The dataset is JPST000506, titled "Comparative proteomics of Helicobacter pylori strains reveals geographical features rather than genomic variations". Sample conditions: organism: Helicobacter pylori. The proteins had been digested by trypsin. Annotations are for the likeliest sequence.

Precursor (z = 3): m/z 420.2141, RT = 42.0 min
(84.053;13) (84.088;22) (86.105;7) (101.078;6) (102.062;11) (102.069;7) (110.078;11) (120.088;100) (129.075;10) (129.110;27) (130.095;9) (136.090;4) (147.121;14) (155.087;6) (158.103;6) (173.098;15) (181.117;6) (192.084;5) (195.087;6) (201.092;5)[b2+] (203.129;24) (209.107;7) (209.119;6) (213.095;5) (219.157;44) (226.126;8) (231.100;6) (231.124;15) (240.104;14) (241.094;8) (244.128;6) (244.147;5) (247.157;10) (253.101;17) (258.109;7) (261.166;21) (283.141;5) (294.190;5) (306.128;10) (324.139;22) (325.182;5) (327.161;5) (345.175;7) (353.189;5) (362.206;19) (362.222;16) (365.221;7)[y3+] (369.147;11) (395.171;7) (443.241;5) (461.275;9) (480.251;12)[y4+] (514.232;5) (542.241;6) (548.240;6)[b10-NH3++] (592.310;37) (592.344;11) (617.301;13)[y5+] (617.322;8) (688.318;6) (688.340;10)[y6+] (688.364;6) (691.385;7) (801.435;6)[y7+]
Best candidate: AEEQIAHDAFK, very likely
PTMs: none | Chemical formula: C55H83N15O19 | Precursor mass error: +17.1 ppm | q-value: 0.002 | Neutral mass: 1257.620 Da